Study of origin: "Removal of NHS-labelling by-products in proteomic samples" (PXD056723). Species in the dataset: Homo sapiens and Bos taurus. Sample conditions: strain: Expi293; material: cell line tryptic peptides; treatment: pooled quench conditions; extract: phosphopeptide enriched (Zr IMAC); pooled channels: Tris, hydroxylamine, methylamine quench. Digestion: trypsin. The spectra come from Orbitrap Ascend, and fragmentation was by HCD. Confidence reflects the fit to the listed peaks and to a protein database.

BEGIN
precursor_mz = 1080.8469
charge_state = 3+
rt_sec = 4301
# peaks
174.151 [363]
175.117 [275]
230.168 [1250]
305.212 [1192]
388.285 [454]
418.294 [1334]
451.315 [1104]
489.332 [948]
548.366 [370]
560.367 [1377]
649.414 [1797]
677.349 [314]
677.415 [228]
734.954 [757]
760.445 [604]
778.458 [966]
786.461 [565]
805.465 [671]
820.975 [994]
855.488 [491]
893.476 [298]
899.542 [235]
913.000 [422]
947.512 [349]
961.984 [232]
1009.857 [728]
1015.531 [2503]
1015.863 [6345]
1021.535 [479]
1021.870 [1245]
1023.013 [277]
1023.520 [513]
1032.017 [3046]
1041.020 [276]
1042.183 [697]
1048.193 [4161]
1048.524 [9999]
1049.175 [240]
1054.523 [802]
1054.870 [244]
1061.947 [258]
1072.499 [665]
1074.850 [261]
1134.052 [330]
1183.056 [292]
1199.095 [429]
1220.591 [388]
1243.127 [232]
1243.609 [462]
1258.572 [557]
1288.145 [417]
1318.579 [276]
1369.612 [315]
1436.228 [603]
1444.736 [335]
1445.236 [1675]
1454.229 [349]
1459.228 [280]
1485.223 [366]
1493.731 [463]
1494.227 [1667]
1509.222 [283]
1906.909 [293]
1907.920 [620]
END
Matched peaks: 305.21 -> intact tag, 418.29 -> b1, 451.32 -> y1, 489.33 -> b2, 560.37 -> b3, 649.41 -> y3, 734.95 -> b8(2+), 760.45 -> y4-H2O, 778.46 -> y4, 786.46 -> b5, 820.98 -> b10(2+), 855.49 -> b11-H3PO4(2+), 893.48 -> y5, 899.54 -> b6, 913.00 -> b12-H3PO4(2+), 961.98 -> b12(2+), 1048.19 -> precursor-H3PO4(3+), 1048.52 -> precursor-H3PO4(3+) M+1, 1074.85 -> precursor-H2O(3+), 1183.06 -> b16-H3PO4(2+), 1220.59 -> y8-H3PO4
Top candidate: [TMTpro]-IAAPELHK[TMTpro]GDS[Phospho]DS[Phospho]EEDEPTK[TMTpro] [secure]
Modified residues: a TMTpro tag on the N-terminus, a TMTpro tag on K8, phosphorylation on S11, phosphorylation on S13 and a TMTpro tag on K20
Molecular formula: C114[13C]21H219N27[15N]6O53P2
Mass error: -8.3 ppm
Observed mass: 3239.519 Da
Stretches of unproven order: P4-E5, H7-K8, G9-D10, S11-D12, S13-E15, P18-T19